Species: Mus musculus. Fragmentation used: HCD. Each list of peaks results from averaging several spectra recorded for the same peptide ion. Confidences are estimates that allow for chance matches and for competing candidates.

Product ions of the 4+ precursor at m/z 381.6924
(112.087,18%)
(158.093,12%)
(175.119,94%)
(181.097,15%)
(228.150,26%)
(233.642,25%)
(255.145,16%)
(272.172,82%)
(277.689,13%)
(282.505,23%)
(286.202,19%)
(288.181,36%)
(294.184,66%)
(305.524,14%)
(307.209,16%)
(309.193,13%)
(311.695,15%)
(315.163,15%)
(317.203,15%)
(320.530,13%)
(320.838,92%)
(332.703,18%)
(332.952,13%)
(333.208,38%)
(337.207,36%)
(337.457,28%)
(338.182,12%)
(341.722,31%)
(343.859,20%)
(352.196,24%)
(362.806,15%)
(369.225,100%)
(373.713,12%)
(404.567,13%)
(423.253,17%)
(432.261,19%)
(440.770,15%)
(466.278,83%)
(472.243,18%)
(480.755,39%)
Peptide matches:
#1 [iTRAQ4plex]-RRRS[Phospho]PT[Phospho]PPPR: 99%
Mods: an iTRAQ 4-plex tag on the N-terminus, phosphorylation on S4 and phosphorylation on T6
Formula: C55[13C]3H104N23[15N]O20P2
Monoisotopic mass: 1522.7405 Da
Explained intensity: 45%
Bonds covered: 5 of 9
Protein: Serine/arginine repetitive matrix protein 1 (Srrm1, Q52KI8)
Protein's organism: Mus musculus
Stretches of unproven order: R1-R3, S4-T6
Peak assignments: 369.225: y3; 175.119: y1; 466.278: y4; 272.172: y2; 480.755: b6-H3PO4(2+); 341.722: b4-H3PO4(2+); 233.642: y4(2+); 352.196: y3-NH3; 112.087: R-NH3 immonium; 255.145: y2-NH3; 307.209: b3(2+); 158.093: y1-NH3